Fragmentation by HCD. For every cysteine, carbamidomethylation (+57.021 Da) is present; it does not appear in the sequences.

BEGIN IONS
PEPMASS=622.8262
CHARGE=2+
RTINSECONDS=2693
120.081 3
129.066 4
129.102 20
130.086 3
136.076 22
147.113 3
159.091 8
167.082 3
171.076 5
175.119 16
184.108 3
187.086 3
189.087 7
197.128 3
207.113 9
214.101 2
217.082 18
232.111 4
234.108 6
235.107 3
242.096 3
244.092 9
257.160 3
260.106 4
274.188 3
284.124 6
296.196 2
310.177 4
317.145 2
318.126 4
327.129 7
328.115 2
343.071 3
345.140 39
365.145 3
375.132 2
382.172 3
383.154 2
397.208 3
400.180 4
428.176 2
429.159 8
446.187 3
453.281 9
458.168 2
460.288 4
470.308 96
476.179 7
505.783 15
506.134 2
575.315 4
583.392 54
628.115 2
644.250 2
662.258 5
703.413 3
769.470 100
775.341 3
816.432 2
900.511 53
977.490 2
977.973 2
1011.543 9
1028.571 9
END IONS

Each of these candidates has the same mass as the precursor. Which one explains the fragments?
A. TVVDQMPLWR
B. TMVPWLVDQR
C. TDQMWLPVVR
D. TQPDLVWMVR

Best fit: C
Tally of matched b and y ions: 1 for A, 2 for B, 12 for C and 2 for D.

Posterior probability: 99%
Ions assigned: imm. W 159.091 | y1 175.119 | a2 189.087 | int. PV 197.128 | b2 217.082 | int. QM-CO 232.111 | int. DQ 244.092 | y2-NH3 257.160 | int. QM 260.106 | y2 274.188 | int. PVV 296.196 | a3 317.145 | int. MW 318.126 | b3-H2O 327.129 | b3-NH3 328.115 | b3 345.140 | int. DQM 375.132 | int. QMW 446.187 | y4-NH3 453.281 | b4-H2O 458.168 | y4 470.308 | b4 476.179 | y5 583.392 | b5-H2O 644.250 | b5 662.258 | y6 769.470 | b6 775.341 | y7 900.511 | y8-NH3 1011.543 | y8 1028.571